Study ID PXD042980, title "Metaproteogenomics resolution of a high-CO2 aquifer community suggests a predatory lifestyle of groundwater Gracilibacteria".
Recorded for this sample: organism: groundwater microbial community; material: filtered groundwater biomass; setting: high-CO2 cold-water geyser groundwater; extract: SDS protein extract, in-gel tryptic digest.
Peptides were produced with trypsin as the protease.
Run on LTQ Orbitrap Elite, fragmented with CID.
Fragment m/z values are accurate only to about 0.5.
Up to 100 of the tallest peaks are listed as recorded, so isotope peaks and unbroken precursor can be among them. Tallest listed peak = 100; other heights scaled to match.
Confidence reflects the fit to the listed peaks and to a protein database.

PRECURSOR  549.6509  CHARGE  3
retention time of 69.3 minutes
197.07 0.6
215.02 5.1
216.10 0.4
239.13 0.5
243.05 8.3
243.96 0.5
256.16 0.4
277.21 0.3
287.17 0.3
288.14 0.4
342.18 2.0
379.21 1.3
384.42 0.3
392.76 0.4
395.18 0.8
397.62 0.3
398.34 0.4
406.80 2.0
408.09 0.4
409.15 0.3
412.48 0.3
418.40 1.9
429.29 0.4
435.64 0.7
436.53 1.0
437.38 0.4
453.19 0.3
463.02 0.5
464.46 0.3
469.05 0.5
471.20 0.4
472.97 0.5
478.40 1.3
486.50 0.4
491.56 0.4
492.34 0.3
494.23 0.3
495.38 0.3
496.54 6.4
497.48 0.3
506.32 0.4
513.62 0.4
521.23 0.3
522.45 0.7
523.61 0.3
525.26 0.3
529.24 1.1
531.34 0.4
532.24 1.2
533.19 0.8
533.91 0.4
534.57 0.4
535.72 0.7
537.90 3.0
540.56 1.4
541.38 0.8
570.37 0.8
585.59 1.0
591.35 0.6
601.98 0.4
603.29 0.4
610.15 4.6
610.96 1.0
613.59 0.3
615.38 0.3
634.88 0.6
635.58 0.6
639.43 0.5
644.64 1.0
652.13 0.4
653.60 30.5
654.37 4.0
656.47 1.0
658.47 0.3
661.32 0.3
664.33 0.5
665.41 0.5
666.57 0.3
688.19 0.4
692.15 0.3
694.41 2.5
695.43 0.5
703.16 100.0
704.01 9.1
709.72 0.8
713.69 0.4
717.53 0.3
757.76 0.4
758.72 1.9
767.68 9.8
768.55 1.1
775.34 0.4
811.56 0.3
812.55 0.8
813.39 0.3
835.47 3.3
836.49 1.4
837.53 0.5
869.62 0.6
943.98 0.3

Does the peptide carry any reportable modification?
No, none to report.

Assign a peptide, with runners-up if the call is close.
- LEVSQVRPFLVGFR (99%)

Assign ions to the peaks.
- 835.47: y7
- 496.54: y8++
- 610.15: y10++
- 653.60: y11++
- 703.16: y12++
- 767.68: y13++
- 243.05: b2
- 406.80: b7++
- 836.49: y7 isotope

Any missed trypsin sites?
No missed sites.

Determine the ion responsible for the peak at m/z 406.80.
The ion at m/z 406.80 is b7++, corresponding to the first 7 residues (LEVSQVR), charge 2+.

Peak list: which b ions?
b2 and b7.

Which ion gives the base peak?
mz=703.16; ion=y12++; description=the last 12 residues (VSQVRPFLVGFR), charge 2+